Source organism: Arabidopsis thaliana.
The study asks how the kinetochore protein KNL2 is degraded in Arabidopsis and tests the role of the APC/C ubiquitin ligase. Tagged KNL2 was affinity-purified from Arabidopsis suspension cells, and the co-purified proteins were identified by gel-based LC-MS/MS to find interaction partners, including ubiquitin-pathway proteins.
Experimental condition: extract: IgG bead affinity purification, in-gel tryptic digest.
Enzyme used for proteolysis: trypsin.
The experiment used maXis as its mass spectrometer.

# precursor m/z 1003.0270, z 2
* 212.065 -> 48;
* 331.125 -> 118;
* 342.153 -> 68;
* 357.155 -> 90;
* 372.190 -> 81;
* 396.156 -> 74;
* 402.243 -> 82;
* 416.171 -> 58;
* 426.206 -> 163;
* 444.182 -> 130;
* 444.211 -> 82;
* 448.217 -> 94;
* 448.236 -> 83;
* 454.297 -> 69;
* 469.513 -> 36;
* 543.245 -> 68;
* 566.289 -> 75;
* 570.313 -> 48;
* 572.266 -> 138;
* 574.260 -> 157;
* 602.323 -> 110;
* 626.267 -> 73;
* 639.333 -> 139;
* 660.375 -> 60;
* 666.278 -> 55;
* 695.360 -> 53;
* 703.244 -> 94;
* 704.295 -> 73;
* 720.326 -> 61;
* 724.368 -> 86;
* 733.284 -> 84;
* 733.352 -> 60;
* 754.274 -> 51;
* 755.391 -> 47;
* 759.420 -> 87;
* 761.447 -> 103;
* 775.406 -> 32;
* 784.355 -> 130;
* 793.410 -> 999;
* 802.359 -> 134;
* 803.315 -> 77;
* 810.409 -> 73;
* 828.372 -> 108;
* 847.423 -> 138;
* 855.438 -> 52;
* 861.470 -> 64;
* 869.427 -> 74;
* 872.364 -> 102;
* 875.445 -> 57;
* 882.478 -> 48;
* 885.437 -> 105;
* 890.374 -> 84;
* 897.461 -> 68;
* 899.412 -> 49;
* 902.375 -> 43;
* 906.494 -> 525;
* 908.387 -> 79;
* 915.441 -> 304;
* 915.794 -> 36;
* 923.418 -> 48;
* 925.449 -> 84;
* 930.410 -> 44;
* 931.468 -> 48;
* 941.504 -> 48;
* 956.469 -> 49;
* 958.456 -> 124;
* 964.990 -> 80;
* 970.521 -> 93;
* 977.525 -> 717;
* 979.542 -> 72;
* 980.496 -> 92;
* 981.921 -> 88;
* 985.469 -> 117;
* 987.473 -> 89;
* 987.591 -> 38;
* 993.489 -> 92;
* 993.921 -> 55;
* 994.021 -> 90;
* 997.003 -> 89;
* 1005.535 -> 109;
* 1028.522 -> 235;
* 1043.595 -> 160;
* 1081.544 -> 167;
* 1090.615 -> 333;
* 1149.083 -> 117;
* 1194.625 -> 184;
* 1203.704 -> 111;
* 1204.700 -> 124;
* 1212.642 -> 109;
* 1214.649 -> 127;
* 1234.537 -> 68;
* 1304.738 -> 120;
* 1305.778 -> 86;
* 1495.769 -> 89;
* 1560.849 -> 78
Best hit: TNDLEQTLLALPFSDSLK
Match confidence: 90%
Close rivals: none
Formula: C89H145N21O31
Mass error: -1.0 ppm
Share of listed intensity explained: 43%
Bond coverage: 8 of 17
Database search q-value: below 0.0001
What each peak is: 793.410: y7; 906.494: y8; 977.525: y9; 1090.615: y10; 1203.704: y11; 1304.738: y12; 331.125: b3; 444.211: b4; 802.359: b7; 915.441: b8; 1028.522: b9; 1212.642: b11; 775.406: y7-H2O; 426.206: b4-H2O; 784.355: b7-H2O; 1081.544: b10-H2O; 1194.625: b11-H2O; 994.021: precursor-H2O++; 1204.700: y11 isotope